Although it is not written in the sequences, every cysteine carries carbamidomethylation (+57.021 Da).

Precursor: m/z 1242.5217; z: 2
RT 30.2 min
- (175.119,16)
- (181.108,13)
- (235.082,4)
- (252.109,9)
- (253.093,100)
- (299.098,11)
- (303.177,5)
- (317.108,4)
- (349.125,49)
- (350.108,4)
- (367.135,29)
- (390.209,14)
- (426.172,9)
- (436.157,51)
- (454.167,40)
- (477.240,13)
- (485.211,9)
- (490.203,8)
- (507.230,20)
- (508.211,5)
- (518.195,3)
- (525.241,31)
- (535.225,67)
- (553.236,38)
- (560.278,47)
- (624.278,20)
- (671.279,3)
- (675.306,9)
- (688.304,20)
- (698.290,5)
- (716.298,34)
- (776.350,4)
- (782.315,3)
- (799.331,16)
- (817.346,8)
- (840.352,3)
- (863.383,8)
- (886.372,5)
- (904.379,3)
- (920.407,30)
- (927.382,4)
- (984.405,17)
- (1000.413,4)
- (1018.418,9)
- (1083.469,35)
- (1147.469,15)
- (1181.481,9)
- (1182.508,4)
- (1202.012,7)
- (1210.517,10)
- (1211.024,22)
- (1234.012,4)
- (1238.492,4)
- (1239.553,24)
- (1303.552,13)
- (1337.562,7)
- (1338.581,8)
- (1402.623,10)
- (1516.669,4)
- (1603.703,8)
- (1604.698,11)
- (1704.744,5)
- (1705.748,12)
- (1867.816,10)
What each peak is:
* 175.119 = y1 +R
* 303.177 = y2 +Q
* 390.209 = y3 +S
* 477.240 = y4 +S
* 624.278 = y5 +M(ox)
* 840.352 = y7 +TD
* 927.382 = y8 +S
* 984.405 = y9 +G
* 1147.469 = y10 +Y
* 1303.552 = y12 +GV
* 253.093 = b2 +HD
* 367.135 = b3 +N
* 454.167 = b4 +S
* 553.236 = b5 +V
* 716.298 = b6 +Y
* 817.346 = b7 +T
* 904.379 = b8 +S
* 1018.418 = b9 +N
* 1181.481 = b10 +Y
* 1337.562 = b12 +GV
* 560.278 = y5-CH4SO
* 675.306 = y6-CH4SO
* 776.350 = y7-CH4SO
* 863.383 = y8-CH4SO
* 920.407 = y9-CH4SO
* 1083.469 = y10-CH4SO
* 1239.553 = y12-CH4SO
* 1402.623 = y13-CH4SO
* 1516.669 = y14-CH4SO
* 782.315 = y14-NH3 2+
* 1603.703 = y15-CH4SO
* 1704.744 = y16-CH4SO
* 1867.816 = y17-CH4SO
* 235.082 = b2-H2O
* 349.125 = b3-H2O
* 350.108 = b3-NH3
* 436.157 = b4-H2O
* 535.225 = b5-H2O
* 698.290 = b6-H2O
* 799.331 = b7-H2O
* 886.372 = b8-H2O
* 1000.413 = b9-H2O
* 426.172 = a4
* 525.241 = a5
* 688.304 = a6
* 1210.517 = parent-CH4SO 2+
* 1234.012 = parent-NH3 2+
* 299.098 = int DNS-H2O
* 317.108 = int DNS
* 1211.024 = parent-CH4SO 2+ 13C
* 1604.698 = y15-CH4SO 13C
Candidate: HDNSVYTSNYGVYGSTDM(ox)SSQR
Probability correct: 99%
Next best: n/a
Bond coverage: 18 of 21; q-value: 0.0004

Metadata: Protease used: trypsin. The instrument in this experiment was Orbitrap Fusion.